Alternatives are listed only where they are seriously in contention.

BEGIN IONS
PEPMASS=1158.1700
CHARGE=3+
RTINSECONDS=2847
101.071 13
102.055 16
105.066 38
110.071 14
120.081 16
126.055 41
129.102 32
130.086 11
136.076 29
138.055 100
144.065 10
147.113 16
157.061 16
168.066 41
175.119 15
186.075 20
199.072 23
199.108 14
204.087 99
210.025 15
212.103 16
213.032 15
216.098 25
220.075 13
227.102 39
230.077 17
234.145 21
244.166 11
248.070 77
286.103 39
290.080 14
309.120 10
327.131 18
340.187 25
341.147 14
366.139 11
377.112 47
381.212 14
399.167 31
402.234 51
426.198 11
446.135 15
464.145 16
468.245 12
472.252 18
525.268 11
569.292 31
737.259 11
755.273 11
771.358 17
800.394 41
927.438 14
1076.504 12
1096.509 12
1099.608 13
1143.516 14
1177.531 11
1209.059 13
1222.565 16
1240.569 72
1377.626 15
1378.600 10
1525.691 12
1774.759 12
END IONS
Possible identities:
* SC[+57.0215]ESQYSVNPELATMSYFHPSEGVSDTSFSK as its M+1 isotope	0.70
* SC[+57.0215]ESQYSVN[+0.9840]PELATMSYFHPSEGVSDTSFSK	0.20
Protein match: Equatorin (EQTN, Q9NQ60) | Species: Homo sapiens | Precursor neutral mass: 3471.488 Da (M+1 peak)
What each peak is under the best match: y1 147.113; y2 234.145; y3 381.212; y4 468.245; y5 569.292; y7 771.358; y9 927.438; y11 1143.516; y12 1240.569; y13 1377.626; y22++ 1209.059; b2 248.070; b3 377.112; b4 464.145; b6 755.273; y1-H2O 129.102; y1-NH3 130.086; y12-H2O 1222.565; b4-H2O 446.135; b6-H2O 737.259; a2 220.075; int PEL 340.187; int NPE 341.147; Imm-Q 101.071; Imm-E 102.055; Imm-H 110.071; Imm-F 120.081; Imm-Y 136.076

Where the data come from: The sample was obtained from Homo sapiens. The proteins were cleaved with trypsin. Frag. method: HCD.